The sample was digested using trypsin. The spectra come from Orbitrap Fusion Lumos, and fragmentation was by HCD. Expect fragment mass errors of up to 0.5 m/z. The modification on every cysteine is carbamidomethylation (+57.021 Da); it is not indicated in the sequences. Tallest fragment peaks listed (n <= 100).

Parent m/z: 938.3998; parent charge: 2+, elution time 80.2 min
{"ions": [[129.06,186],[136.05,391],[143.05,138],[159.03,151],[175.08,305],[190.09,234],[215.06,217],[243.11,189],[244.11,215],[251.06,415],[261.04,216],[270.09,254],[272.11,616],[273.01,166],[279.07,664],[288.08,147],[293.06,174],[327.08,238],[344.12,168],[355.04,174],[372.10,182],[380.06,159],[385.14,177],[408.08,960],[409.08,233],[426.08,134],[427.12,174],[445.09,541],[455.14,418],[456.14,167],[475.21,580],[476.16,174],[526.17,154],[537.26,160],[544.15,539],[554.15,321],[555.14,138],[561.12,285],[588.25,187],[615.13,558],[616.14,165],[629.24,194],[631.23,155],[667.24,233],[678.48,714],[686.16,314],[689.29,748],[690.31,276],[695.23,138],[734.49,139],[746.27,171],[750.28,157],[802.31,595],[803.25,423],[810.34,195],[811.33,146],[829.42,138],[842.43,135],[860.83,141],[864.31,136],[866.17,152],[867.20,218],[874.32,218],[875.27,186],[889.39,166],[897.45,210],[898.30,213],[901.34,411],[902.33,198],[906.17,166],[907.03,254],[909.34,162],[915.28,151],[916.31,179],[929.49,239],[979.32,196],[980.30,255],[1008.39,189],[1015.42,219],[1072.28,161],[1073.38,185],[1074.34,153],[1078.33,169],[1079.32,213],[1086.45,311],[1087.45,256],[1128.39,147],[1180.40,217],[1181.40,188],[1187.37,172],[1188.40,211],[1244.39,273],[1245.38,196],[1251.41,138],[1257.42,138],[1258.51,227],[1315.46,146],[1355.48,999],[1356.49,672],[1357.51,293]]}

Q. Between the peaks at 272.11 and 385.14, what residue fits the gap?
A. Observed 113.03, residue mass 113.08, matched to leucine or isoleucine (L/I).

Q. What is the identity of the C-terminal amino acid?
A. Arginine [R].

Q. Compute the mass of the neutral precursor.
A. Neutral mass: 1874.785 Da; formula: (m/z − 1.00728) × 2.

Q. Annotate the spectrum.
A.
mz,ion
175.08,y1 +R
272.11,y2 +P
385.14,y3 +L
695.23,y5 +M(ox)Y
810.34,y6 +D
909.34,y7 +V
455.14,y7^2
1187.37,y9 +DY
1244.39,y10 +G
1315.46,y11 +A
190.09,b1 +(ac)-M(ox)
561.12,b4 +QNE
689.29,b6 +AG
544.15,b4-17
615.13,b5-17
929.49,precursor-18^2
136.05,immonium Y
616.14,b5-17 13C
690.31,b6 13C
1245.38,y10 13C

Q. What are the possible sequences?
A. (ac)-M(ox)QNEAGDYVDM(ox)YLPR - 0.99

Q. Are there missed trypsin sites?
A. Zero missed sites.

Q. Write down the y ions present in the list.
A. y1, y2, y3, y5, y6, y7, y9, y10 and y11.

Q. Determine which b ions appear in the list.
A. b1, b4 and b6.

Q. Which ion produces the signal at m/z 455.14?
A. Ion y7^2 is the peak at m/z 455.14: the last 7 residues (VDMYLPR), charge 2+.